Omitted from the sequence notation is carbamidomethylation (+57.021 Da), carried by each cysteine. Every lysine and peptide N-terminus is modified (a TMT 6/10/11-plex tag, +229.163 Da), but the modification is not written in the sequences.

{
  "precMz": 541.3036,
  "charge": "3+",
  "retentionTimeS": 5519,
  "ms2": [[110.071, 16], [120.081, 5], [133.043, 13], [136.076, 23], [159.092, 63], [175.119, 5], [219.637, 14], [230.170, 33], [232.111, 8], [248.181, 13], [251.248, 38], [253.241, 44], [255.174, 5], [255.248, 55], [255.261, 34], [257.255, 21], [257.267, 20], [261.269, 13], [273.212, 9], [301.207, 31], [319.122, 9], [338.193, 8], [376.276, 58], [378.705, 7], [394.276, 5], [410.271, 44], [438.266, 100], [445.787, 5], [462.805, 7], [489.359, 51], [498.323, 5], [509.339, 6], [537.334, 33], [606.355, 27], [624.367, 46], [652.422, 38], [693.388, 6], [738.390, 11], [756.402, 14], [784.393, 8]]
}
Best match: AHVSCWYIK
Confidence in the match: 99%
Modifications: only the fixed ones; Elemental formula: C70[13C]8H118N16[15N]2O17S; Precursor mass error: +2.3 ppm; Matched intensity: 66%; Protein's organism: Cyprinodon variegatus; Precursor neutral mass: 1620.889 Da
Annotation: imm(H) = 110.07; imm(C(cam)) = 133.04; imm(Y) = 136.08; imm(W) = 159.09; b2 2+ = 219.64; cleaved tag = 230.17; a1 = 273.21; b1 = 301.21; y1 = 376.28; a2 = 410.27; b2 = 438.27; y2 = 489.36; a3 = 509.34; b3 = 537.33; b4-H2O = 606.36; b4 = 624.37; y3 = 652.42; a5 = 756.40; b5 = 784.39

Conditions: Organism: Cyprinodon variegatus. The sample: run type: fraction series; material: liver; sex: male; TMT mix: 5 ethinyl estradiol 100 ng/L pools and 5 solvent control (DMSO) pools; time: 7 days exposure. enzyme=trypsin. Spectra from LTQ Orbitrap Elite.